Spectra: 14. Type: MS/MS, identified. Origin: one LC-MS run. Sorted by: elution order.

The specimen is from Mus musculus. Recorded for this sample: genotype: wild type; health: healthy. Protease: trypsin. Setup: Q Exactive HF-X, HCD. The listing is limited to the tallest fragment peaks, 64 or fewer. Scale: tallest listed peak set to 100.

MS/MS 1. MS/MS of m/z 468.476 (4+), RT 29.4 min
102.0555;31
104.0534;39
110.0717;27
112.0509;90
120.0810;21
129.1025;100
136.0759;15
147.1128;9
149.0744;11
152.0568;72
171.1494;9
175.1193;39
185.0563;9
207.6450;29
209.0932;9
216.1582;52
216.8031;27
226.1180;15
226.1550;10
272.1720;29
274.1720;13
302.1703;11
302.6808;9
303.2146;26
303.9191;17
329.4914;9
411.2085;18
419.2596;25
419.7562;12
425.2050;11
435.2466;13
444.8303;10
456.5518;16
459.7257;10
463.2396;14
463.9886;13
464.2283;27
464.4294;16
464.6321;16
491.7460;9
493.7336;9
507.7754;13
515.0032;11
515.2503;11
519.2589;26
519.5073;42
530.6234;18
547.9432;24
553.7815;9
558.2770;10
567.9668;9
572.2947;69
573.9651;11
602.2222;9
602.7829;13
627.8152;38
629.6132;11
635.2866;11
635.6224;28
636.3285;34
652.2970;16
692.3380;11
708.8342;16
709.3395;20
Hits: {"DNPKIETSHMDGTNRR": 0.90}
Backbone bonds with an ion: 7 of 15
Marked peaks:
immonium E	102.0555
immonium M	104.0534
immonium H	110.0717
y1+	175.1193
y5++	302.1703
y8+++	329.4914
y14++++	411.2085
y7++	425.2050
y8++	493.7336
y14+++	547.9432
y11++	652.2970
y12++	708.8342
y12++ 13C	709.3395

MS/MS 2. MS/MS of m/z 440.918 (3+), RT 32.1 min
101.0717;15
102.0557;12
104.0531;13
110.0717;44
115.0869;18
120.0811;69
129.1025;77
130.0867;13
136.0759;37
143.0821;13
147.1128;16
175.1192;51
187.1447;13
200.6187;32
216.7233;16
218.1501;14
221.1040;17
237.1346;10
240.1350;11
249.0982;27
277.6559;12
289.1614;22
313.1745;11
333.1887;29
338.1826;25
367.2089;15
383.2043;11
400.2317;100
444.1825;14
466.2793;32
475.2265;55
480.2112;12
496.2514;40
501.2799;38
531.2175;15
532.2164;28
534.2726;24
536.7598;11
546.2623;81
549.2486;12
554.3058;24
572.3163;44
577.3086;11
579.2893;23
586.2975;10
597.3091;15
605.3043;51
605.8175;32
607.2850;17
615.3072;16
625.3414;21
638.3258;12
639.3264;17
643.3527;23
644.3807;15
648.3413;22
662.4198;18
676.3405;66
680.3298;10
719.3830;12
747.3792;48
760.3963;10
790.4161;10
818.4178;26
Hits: {"KPHVVTIAGENR": 0.90}
Backbone bonds with an ion: 5 of 11
Marked peaks:
immonium E	102.0557
immonium H	110.0717
y1+	175.1192
y2+	289.1614
y4+	475.2265
y5+	546.2623
y7+	760.3963
Probable co-eluting peptide: FRTEAAAATPQR (3+, m/z 440.23): y3+ 400.2317, y4+ 501.2799, y5+ 572.3163, b5+ 605.3043, y6+ 643.3527, b6+ 676.3405, b7+ 747.3792, b8+ 818.4178

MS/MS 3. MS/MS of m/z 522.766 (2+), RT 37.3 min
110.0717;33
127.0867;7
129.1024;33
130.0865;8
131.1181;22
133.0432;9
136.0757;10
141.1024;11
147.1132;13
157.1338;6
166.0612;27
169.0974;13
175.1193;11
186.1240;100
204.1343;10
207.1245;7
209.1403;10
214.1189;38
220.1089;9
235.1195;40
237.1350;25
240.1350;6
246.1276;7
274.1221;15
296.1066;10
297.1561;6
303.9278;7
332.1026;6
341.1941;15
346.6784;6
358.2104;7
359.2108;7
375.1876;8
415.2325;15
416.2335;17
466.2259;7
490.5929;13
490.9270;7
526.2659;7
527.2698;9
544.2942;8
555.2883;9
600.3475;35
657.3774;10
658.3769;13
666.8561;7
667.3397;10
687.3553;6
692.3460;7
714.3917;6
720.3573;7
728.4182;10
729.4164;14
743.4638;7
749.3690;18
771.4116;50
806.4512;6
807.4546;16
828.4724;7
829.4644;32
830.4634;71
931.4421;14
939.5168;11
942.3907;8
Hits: {"LC[+57.0215]GNPNTLR": 0.90}
Backbone bonds with an ion: 5 of 8
Marked peaks:
immonium C(cam)	133.0432
y1+	175.1193
a2+	246.1276
b2+	274.1221
y8++	466.2259
y5+	600.3475
y6+	714.3917
y7+	771.4116
y8+	931.4421

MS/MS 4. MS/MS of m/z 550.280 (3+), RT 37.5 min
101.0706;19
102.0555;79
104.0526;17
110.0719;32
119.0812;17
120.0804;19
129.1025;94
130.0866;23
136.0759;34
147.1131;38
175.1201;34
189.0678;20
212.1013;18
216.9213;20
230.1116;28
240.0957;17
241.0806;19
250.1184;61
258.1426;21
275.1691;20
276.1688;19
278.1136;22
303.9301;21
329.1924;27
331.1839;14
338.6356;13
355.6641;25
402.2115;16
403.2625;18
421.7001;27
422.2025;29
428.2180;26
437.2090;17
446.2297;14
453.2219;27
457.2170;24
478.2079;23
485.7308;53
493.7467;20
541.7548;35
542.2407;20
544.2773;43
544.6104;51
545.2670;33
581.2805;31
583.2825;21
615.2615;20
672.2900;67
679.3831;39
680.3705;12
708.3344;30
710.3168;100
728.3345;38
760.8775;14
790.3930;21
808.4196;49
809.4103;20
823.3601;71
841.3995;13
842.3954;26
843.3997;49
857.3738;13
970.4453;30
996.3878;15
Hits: {"EGQRQELEEFKQK": 0.99}
Backbone bonds with an ion: 6 of 12
Marked peaks:
immonium Q	101.0706
a1+	102.0555
immonium F	120.0804
y1-H2O+	129.1025
y1-NH3+	130.0866
y1+	147.1131
y2-NH3+	258.1426
y2+	275.1691
y5-H2O++	331.1839
b6-H2O++	355.6641
y3+	403.2625
b4-H2O+	453.2219
b8++	485.7308
p-H2O+++	544.2773
p-NH3+++	544.6104
b5-H2O+	581.2805
y5+	679.3831
b6-H2O+	710.3168
b6+	728.3345
y6+	808.4196
b7+	841.3995
b8+	970.4453

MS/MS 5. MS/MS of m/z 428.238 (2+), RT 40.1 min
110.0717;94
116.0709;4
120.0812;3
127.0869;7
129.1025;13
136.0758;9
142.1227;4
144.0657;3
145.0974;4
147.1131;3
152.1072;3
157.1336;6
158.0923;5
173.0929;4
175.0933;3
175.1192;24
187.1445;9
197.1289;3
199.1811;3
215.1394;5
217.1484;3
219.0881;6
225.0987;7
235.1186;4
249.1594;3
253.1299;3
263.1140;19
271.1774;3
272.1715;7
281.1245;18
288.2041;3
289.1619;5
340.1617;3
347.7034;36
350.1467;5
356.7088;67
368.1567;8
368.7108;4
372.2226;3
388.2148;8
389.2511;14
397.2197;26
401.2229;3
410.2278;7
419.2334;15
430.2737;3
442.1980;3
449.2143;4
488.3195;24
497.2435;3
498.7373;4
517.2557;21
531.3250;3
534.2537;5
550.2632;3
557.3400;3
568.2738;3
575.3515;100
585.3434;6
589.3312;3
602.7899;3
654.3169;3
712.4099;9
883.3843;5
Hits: {"[+42.0106]-THSVTLR": 0.99}
Backbone bonds with an ion: 6 of 6
Marked peaks:
immonium H	110.0717
a1+	116.0709
b1+	144.0657
y1-NH3+	158.0923
y1+	175.1192
int TL-CO	187.1445
int TL-H2O	197.1289
int TL	215.1394
int HS	225.0987
a2+	253.1299
b2-H2O+	263.1140
y2-NH3+	271.1774
b2+	281.1245
y2+	288.2041
a3+	340.1617
y6-H2O++	347.7034
b3-H2O+	350.1467
y6++	356.7088
b3+	368.1567
y3-NH3+	372.2226
y3+	389.2511
p-H2O++	419.2334
b4-H2O+	449.2143
y4+	488.3195
b5-H2O+	550.2632
y5-H2O+	557.3400
b5+	568.2738
y5+	575.3515
y6+	712.4099

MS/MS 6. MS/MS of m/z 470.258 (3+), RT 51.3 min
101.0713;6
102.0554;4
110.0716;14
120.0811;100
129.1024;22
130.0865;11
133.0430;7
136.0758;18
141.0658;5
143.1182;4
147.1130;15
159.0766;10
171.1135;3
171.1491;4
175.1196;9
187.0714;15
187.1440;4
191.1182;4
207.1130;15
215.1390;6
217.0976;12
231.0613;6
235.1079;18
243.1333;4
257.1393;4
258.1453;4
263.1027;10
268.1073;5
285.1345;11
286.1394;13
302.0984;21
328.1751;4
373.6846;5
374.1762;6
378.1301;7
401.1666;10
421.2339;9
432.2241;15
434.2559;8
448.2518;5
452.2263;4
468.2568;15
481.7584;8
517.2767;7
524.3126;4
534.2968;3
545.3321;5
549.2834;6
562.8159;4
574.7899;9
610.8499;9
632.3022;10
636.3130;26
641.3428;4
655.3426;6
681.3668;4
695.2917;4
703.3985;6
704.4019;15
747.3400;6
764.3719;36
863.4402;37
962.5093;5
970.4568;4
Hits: {"FHKDIIHELEK": 0.90}
Backbone bonds with an ion: 5 of 10
Marked peaks:
immonium E	102.0554
immonium H	110.0716
immonium F	120.0811
y1-H2O+	129.1024
y1-NH3+	130.0865
y1+	147.1130
a2+	257.1393
y2-H2O+	258.1453
b2+	285.1345
y5++	328.1751
y10+++	421.2339
y9++	562.8159
b5+	641.3428
y5+	655.3426

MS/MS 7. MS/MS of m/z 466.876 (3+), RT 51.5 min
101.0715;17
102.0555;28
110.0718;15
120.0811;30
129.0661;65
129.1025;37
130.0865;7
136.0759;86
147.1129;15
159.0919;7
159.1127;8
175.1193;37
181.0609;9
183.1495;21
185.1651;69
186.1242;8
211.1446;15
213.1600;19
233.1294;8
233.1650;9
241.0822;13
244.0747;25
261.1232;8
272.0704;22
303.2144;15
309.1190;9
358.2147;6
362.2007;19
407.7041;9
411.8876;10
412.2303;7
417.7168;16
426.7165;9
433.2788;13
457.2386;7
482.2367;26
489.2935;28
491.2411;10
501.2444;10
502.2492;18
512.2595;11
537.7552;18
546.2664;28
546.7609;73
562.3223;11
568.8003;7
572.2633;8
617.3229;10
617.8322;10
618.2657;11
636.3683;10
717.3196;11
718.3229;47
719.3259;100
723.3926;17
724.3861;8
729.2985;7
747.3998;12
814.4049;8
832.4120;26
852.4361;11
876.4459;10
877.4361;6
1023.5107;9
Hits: {"EC[+57.0215]QEESFWKR": 0.99}
Backbone bonds with an ion: 7 of 9
Marked peaks:
immonium Q	101.0715
a1+	102.0555
immonium F	120.0811
immonium W	159.0919
y1+	175.1193
b2-H2O+	272.0704
y2+	303.2144
y5++	362.2007
y6-H2O++	417.7168
y7-H2O++	482.2367
y3+	489.2935
y7++	491.2411
y8-H2O++	546.2664
y8-NH3++	546.7609
y4+	636.3683
y5+	723.3926
y6+	852.4361

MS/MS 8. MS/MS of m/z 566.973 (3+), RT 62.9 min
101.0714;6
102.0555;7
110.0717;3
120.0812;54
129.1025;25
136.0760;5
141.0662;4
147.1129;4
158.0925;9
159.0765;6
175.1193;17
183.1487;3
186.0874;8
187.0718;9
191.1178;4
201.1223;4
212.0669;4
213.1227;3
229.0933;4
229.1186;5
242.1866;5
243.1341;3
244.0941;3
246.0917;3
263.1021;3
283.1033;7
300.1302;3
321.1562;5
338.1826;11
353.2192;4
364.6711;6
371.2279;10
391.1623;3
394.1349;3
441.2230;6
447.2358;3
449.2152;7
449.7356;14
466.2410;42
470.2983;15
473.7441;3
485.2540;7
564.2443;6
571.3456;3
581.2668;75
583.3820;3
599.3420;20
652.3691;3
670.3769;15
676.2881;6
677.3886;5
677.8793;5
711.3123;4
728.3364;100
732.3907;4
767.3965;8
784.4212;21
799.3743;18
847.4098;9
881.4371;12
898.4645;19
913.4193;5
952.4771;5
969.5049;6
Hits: {"KILEVVNQVQDEER": 0.90}
Backbone bonds with an ion: 4 of 13
Marked peaks:
immonium Q	101.0714
immonium E	102.0555
y1-NH3+	158.0925
y1+	175.1193
b2+	242.1866
b5+	583.3820
y5+	676.2881

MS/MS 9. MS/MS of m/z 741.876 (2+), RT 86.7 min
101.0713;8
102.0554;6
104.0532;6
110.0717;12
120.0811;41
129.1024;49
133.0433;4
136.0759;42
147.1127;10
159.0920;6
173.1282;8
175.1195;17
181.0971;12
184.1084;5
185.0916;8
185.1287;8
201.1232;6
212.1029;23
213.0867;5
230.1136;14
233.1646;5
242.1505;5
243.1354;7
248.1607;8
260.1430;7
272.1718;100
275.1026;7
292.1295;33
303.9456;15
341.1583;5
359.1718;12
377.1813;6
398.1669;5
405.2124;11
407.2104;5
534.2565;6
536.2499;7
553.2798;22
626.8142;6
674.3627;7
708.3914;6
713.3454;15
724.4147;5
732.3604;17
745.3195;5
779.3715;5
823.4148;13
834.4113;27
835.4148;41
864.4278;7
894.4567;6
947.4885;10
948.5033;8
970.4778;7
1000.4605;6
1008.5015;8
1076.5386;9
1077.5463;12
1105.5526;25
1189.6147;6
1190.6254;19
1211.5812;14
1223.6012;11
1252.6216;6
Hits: {"MKFGTVDFLGDPR": 0.90}
Backbone bonds with an ion: 5 of 12
Marked peaks:
immonium M	104.0532
immonium F	120.0811
y1+	175.1195
b2+	260.1430
y2+	272.1718
int FGTV	405.2124
b3+	407.2104
b7+	779.3715
y10+	1076.5386
b11+	1211.5812
y11+	1223.6012

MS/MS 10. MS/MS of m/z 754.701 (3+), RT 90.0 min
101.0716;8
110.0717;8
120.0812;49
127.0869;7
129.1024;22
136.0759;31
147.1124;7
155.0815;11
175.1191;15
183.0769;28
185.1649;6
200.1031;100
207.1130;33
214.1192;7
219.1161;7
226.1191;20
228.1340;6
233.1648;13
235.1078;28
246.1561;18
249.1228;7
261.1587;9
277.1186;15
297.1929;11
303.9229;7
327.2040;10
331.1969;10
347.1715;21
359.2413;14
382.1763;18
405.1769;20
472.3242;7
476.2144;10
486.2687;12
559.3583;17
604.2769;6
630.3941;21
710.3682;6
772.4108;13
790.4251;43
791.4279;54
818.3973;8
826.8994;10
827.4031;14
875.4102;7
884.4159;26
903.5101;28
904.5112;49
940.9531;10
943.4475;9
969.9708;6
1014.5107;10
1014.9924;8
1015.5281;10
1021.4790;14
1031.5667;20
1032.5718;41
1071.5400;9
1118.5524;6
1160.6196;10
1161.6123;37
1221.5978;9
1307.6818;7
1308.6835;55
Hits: {"AYFLDGTSSVTVHSMFTSPSK": 0.90}
Backbone bonds with an ion: 8 of 20
Marked peaks:
immonium H	110.0717
immonium F	120.0812
y1-H2O+	129.1024
immonium Y	136.0759
y1+	147.1124
a2+	207.1130
b2+	235.1078
y3+	331.1969
b3+	382.1763
y16-NH3++	818.3973
y16++	826.8994
y16++ 13C	827.4031
y17-H2O++	875.4102
y8+	884.4159
y18++	940.9531
y9+	1021.4790
y11+	1221.5978
Probable co-eluting peptide: AQFEQLC[+57.0215]ASLLAR (2+, m/z 753.89): y1+ 175.1191, b2+ 200.1031, y2+ 246.1561, b3+ 347.1715, y3+ 359.2413, y4+ 472.3242, b4+ 476.2144, y5+ 559.3583, b5+ 604.2769, y6+ 630.3941, y7+ 790.4251, y8+ 903.5101, y9+ 1031.5667, y11+ 1307.6818

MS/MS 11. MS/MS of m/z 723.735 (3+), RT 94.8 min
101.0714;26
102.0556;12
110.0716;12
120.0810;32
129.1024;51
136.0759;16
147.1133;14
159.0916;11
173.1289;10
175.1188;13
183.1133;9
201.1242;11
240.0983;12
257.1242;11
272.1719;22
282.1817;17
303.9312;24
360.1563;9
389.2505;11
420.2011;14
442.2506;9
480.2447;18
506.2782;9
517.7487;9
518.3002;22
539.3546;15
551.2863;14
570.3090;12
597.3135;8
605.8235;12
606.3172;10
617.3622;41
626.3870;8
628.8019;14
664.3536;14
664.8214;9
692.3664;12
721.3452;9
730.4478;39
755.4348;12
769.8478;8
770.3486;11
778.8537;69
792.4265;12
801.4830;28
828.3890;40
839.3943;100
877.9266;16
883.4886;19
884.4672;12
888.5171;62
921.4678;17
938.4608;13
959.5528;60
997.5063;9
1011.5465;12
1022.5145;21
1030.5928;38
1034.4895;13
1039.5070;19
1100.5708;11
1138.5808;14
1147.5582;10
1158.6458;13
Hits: {"KPSLLSEQQQAASALVETIR": 0.99}
Backbone bonds with an ion: 14 of 19
Marked peaks:
immonium Q	101.0714
immonium E	102.0556
y1+	175.1188
y3+	389.2505
b8++	442.2506
b9++	506.2782
y4+	518.3002
b5+	539.3546
b10++	570.3090
b11-NH3++	597.3135
b11++	605.8235
y5+	617.3622
b6+	626.3870
y6+	730.4478
b7+	755.4348
y7+	801.4830
b8+	883.4886
y8+	888.5171
y9+	959.5528
b9+	1011.5465
y10+	1030.5928
y11+	1158.6458
Probable co-eluting peptide: MKETAHSVLGSDANDVVVTVPFDFGEK (4+, m/z 723.86): y1+ 147.1133, y4+ 480.2447, y7+ 839.3943, y8+ 938.4608, y9+ 1039.5070, y10+ 1138.5808

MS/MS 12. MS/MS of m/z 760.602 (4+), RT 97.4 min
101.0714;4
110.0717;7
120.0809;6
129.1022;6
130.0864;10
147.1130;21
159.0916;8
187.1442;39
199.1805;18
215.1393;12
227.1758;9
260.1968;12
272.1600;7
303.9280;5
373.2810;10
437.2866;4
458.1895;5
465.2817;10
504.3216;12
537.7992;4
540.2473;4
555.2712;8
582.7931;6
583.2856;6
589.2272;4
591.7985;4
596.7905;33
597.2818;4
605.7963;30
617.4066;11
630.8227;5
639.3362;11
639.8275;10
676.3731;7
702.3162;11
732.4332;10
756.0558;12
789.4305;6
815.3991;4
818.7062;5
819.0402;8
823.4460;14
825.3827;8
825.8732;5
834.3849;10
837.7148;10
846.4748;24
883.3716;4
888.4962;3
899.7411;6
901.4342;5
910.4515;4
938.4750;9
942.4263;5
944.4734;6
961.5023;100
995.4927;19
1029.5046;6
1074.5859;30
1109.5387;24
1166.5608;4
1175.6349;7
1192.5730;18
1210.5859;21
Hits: {"TLGAWGPLC[+57.0215]SSHWDMEDAHVLC[+57.0215]QQLK": 0.90}
Backbone bonds with an ion: 9 of 25
Marked peaks:
immonium Q	101.0714
immonium H	110.0717
y1-H2O+	129.1022
y1-NH3+	130.0864
y1+	147.1130
immonium W	159.0916
a2+	187.1442
b2+	215.1393
y2+	260.1968
b3+	272.1600
y6+	789.4305
y20+++	818.7062
y20+++ 13C	819.0402
y21+++	837.7148
y7+	888.4962
y22+++	899.7411
y24+++	942.4263

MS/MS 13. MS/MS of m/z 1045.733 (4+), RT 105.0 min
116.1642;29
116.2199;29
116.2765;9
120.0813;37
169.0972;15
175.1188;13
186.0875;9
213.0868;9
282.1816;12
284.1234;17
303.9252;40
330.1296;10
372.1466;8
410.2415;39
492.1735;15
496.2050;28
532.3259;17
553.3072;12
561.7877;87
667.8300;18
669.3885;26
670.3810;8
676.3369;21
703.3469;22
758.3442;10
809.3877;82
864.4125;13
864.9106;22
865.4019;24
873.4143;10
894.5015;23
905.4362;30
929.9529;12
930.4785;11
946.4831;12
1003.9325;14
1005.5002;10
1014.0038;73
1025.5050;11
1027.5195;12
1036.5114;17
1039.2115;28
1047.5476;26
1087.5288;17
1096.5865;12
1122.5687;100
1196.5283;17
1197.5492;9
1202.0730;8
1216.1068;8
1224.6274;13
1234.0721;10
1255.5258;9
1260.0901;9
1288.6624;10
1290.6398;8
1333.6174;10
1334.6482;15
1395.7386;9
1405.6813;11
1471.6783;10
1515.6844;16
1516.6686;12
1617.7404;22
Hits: {"ANGEVNPHYDGTFLFDNDFPALQPDAPDPGPSDHPLFR": 0.90}
Backbone bonds with an ion: 17 of 37
Marked peaks:
immonium F	120.0813
int PA	169.0972
y1+	175.1188
b2+	186.0875
int PD	213.0868
int PAL	282.1816
int PDA	284.1234
b4+	372.1466
int PALQ	410.2415
int FDND	492.1735
int PDAPD	496.2050
y4+	532.3259
y10++	561.7877
y12++	667.8300
y5+	669.3885
y19+++	676.3369
y13++	703.3469
b14++	758.3442
y15++	809.3877
y16-H2O++	864.4125
y16-NH3++	864.9106
y16++	873.4143
y17++	929.9529
b18++	1003.9325
y19-NH3++	1005.5002
y19++	1014.0038
y9+	1025.5050
y20++	1087.5288
y10+	1122.5687
y22++	1202.0730
b12+	1255.5258
y12+	1334.6482
y13+	1405.6813
b14+	1515.6844
y15+	1617.7404

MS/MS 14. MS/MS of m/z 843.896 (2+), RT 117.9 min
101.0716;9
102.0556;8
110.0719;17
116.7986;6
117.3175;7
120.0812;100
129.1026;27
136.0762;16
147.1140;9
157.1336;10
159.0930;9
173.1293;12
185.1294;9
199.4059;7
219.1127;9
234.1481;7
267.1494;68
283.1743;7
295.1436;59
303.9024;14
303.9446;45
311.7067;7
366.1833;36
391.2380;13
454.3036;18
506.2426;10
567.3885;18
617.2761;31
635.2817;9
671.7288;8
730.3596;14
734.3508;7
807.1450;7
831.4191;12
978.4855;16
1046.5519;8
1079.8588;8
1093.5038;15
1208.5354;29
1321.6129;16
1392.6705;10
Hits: {"FFALDDFTIC[+57.0215]YFK": 0.99}
Backbone bonds with an ion: 9 of 12
Marked peaks:
immonium F	120.0812
y1-H2O+	129.1026
immonium Y	136.0762
y1+	147.1140
int AL-CO	157.1336
int AL	185.1294
int FA	219.1127
a2+	267.1494
b2+	295.1436
b3+	366.1833
y4+	617.2761
y5+	730.3596
y6+	831.4191
y7+	978.4855
y8+	1093.5038
y9+	1208.5354
y10+	1321.6129
y11+	1392.6705